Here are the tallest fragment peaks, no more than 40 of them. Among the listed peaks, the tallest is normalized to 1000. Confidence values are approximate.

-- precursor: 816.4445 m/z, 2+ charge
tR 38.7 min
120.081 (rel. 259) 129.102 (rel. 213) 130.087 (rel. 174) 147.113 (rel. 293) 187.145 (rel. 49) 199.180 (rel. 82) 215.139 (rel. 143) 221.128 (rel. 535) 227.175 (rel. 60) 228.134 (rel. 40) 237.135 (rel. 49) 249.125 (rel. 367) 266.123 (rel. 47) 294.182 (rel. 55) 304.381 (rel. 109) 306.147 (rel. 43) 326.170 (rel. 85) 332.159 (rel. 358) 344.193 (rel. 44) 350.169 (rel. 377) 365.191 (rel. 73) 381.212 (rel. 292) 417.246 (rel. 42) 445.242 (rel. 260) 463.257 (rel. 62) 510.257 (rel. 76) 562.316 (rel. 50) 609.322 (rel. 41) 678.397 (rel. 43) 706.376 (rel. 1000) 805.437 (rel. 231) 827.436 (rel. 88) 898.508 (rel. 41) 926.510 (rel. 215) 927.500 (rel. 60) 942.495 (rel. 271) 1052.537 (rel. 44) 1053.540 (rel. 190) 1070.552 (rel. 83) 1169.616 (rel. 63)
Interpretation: TFTLVQHVPVESFK
Confidence: confident, 99%
Modifications: none
Formula: C77H118N18O21
Monoisotopic mass: 1630.8719 Da
Backbone bonds with an ion: 12 of 13
Precursor neutral mass: 1630.874 Da
Peak identities:
- y6, 706.376
- a2, 221.128
- b3, 350.169
- b2, 249.125
- b3-H2O, 332.159
- y1, 147.113
- y3, 381.212
- y8, 942.495
- b4-H2O, 445.242
- Imm-F, 120.081
- y7, 805.437
- b8, 926.510
- y1-H2O, 129.102
- y9-NH3, 1053.540
- y1-NH3, 130.087
- internal TL, 215.139
- b7, 827.436
- internal PVE, 326.170
- y9, 1070.552
- y4, 510.257
- internal VQH, 365.191
- y10, 1169.616
- b4, 463.257
- y2, 294.182
- b5, 562.316
- internal HV, 237.135
- internal TL-CO, 187.145
- internal QH, 266.123
- y9-H2O, 1052.537
- a8, 898.508
- y5, 609.322
- internal VQ, 228.134

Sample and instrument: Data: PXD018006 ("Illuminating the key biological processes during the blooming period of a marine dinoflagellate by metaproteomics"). Sample origin: Prorocentrum donghaiense. Sample conditions: material: cells (field phytoplankton); setting: coastal sea, dinoflagellate bloom area; extract: tryptic peptides, high-pH reversed-phase fraction. The digesting enzyme was trypsin. Fragment spectra were generated by HCD and measured on Q Exactive HF.